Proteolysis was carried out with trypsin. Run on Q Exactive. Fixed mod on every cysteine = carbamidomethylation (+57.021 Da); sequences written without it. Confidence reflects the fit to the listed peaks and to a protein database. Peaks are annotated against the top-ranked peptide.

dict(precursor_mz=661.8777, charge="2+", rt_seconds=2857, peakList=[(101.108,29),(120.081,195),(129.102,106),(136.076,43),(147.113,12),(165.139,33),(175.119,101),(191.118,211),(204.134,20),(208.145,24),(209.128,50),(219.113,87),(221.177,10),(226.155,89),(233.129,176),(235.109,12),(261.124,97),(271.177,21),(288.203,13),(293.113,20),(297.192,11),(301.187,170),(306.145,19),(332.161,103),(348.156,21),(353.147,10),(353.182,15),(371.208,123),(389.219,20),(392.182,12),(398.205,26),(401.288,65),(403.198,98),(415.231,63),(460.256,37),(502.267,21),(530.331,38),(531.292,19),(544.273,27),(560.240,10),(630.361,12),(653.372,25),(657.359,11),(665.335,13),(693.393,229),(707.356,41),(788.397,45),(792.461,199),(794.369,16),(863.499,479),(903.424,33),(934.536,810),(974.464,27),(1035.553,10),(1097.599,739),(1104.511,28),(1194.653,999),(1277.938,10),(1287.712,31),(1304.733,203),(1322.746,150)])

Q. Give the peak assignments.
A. 101.108 [a1], 136.076 [immonium Y], 175.119 [y1], 208.145 [b2-H2O], 209.128 [b2-NH3], 226.155 [b2], 233.129 [internal-PY-CO], 235.109 [internal-YA], 261.124 [internal-PY], 271.177 [y2-NH3], 288.203 [y2], 293.113 [internal-YE], 306.145 [internal-YAA], 332.161 [internal-PYA], 371.208 [b3-H2O], 389.219 [b3], 392.182 [internal-VYE], 401.288 [y3], 403.198 [internal-PYAA], 460.256 [b4], 502.267 [internal-PYAAV], 530.331 [y4], 531.292 [b5], 630.361 [b6], 665.335 [internal-PYAAVY], 693.393 [y5], 792.461 [y6], 863.499 [y7], 934.536 [y8], 1035.553 [b9], 1097.599 [y9], 1194.653 [y10], 1322.746 [p]

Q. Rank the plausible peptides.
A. KPYAAVYEILR 99%

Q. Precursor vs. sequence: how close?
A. A theoretical m/z of 661.8770 puts the error at +1.1 ppm.